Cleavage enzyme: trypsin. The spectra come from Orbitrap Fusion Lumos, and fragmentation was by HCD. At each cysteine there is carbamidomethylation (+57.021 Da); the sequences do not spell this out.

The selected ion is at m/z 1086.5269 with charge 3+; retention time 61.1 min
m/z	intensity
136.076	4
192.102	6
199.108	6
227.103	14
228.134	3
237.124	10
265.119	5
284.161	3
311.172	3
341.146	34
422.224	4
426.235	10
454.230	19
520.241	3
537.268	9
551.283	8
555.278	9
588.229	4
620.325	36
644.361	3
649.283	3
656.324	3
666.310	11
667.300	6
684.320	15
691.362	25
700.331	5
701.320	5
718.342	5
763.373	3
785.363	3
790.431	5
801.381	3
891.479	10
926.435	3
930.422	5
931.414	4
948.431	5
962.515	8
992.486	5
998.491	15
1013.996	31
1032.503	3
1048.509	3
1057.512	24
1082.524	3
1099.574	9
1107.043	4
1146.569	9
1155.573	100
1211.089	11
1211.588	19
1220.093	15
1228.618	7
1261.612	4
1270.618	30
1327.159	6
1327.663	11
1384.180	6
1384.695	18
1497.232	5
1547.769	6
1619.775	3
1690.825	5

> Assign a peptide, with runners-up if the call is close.
1. YTPENLTEPVSPSASHYGVEHATVAPTSSTK, probability 99%

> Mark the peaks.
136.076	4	Imm-Y
192.102	6	?
199.108	6	int(TP)
227.103	14	int(PE)
228.134	3	int(NL)
237.124	10	a2
265.119	5	b2
284.161	3	int(PVS)
311.172	3	?
341.146	34	int(PEN)
422.224	4	y4
426.235	10	?
454.230	19	int(PENL)
520.241	3	?
537.268	9	?
551.283	8	?
555.278	9	int(PENLT)
588.229	4	b5-NH3
620.325	36	y6
644.361	3	?
649.283	3	?
656.324	3	?
666.310	11	?
667.300	6	?
684.320	15	int(PENLTE)
691.362	25	y7
700.331	5	b6-H2O
701.320	5	b6-NH3
718.342	5	b6
763.373	3	?
785.363	3	?
790.431	5	y8
801.381	3	b7-H2O
891.479	10	y9
926.435	3	?
930.422	5	b8-H2O
931.414	4	?
948.431	5	b8
962.515	8	y10
992.486	5	?
998.491	15	y29+++
1013.996	31	y20++
1032.503	3	?
1048.509	3	y21-H2O++
1057.512	24	y21++
1082.524	3	?
1099.574	9	y11
1107.043	4	y22++
1146.569	9	y23-H2O++
1155.573	100	y23++
1211.089	11	y24-H2O++
1211.588	19	y12-NH3
1220.093	15	y24++
1228.618	7	y12
1261.612	4	y25-H2O++
1270.618	30	y25++
1327.159	6	y26++
1327.663	11	y26++ M+1
1384.180	6	y27++
1384.695	18	y14
1497.232	5	y29++
1547.769	6	y15
1619.775	3	?
1690.825	5	?